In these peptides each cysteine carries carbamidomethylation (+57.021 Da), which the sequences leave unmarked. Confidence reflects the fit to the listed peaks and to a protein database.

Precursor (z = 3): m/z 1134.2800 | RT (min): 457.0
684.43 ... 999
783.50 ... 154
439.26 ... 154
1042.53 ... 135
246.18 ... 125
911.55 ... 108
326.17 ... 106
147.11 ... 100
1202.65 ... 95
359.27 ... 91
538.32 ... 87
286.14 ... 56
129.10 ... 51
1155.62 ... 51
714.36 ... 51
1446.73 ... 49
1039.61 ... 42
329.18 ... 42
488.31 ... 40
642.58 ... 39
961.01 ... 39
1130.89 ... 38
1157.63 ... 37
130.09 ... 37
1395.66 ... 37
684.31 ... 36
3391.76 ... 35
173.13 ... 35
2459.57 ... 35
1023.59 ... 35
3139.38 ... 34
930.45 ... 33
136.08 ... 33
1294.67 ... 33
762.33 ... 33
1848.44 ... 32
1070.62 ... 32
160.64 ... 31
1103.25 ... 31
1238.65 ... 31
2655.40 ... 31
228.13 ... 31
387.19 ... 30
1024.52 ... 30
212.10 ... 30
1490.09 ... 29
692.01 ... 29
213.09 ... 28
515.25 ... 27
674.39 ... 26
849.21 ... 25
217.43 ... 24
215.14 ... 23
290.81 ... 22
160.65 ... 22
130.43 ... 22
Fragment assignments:
| m/z | ion |
|---|---|
| 147.11 | y1 |
| 246.18 | y2 |
| 359.27 | y3 |
| 488.31 | y4 |
| 684.43 | y6 |
| 783.50 | y7 |
| 911.55 | y8 |
| 1039.61 | y9 |
| 286.14 | b3 |
| 714.36 | b7 |
| 1042.53 | b10 |
| 1155.62 | b11 |
| 129.10 | y1-H2O |
| 130.09 | y1-NH3 |
| 1024.52 | b10-H2O |
| 1238.65 | b12-H2O |
| 215.14 | int. LT |
| 228.13 | int. VQ |
| 326.17 | int. PVE |
| 329.18 | int. SQI |
| 387.19 | int. DGLT |
| 439.26 | int. PVEI |
| 538.32 | int. PVEIV |
| 136.08 | imm Y |
Proposed peptides: {"IDGLTDVSQIITVTVQTGLDQYQQVPVEIVK selected as M+1": "75%", "IDGLTDVSQIITVTVQTGLDQ[Deamidated]YQQVPVEIVK": "15%"}
Either deamidation, or the instrument picked a heavier isotope.
Source protein: IQ motif and ubiquitin-like domain-containing protein (IQUB, Q8NA54)
Residues: 215-245

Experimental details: The sample analysed here came from Homo sapiens. The sample: material: ejaculated spermatozoa. Enzyme used for proteolysis: trypsin. The fragments were produced by HCD.